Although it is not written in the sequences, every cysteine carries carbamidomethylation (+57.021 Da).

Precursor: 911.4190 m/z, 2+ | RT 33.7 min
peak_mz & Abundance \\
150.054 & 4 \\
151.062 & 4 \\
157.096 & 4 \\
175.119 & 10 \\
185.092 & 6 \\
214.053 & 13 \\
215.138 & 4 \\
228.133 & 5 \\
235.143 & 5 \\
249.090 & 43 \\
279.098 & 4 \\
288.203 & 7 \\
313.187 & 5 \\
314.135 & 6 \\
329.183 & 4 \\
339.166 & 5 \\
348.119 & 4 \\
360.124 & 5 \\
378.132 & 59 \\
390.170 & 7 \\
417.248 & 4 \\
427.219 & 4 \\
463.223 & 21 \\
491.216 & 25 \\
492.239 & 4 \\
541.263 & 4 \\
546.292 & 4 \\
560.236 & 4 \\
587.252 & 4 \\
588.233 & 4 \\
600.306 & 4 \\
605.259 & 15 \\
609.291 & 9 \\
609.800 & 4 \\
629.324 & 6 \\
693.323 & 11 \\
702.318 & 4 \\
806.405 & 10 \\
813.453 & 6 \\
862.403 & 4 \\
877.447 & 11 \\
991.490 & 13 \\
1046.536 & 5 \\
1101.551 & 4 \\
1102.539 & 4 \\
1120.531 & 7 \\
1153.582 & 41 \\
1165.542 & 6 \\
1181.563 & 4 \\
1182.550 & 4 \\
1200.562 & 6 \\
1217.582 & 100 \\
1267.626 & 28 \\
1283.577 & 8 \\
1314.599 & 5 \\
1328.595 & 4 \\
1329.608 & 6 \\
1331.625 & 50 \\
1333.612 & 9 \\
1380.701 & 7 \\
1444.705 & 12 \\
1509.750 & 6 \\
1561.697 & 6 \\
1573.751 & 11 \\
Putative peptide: TM(ox)EINPENAIM(ox)EELR [0.99]
Modifications: oxidation on M2 and oxidation on M11
Molecular formula: C74H124N20O29S2
Mass error: -2.7 ppm
Share of listed intensity explained: 80%
Bonds covered: 13 of 14
Observed mass: 1820.823 Da
Order not fixed by the main ion series: T1-M2
What each peak is: 1217.582: y10+, 378.132: b3+, 1331.625: y11+, 249.090: b2+, 1153.582: y10-CH4SO+, 1267.626: y11-CH4SO+, 491.216: b4+, 463.223: a4+, 605.259: b5+, 991.490: y8+, 1444.705: y12+, 877.447: y7+, 1573.751: y13+, 693.323: y5+, 806.405: y6+, 175.119: y1+, 609.291: y10++, 1120.531: y9+, 390.170: int M(ox)EI, 1380.701: y12-CH4SO+, 288.203: y2+, 185.092: b2-CH4SO+, 314.135: b3-CH4SO+, 629.324: y5-CH4SO+, 1509.750: y13-CH4SO+, 1200.562: y10-NH3+, 360.124: b3-H2O+, 1314.599: y11-NH3+, 228.133: int IN, 588.233: b5-NH3+, 546.292: y4+, 541.263: b5-CH4SO+, 587.252: b5-H2O+, 417.248: y3+, 702.318: b6+, 427.219: b4-CH4SO+

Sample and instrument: Sampled organism(s): Nicotiana benthamiana. Sample details: material: leaf; treatment: biotin labelling; time: 2 h; extract: streptavidin enrichment of biotinylated proteins. The sample was digested using trypsin. The peptide ions were fragmented by HCD; the mass spectrometer was Q Exactive.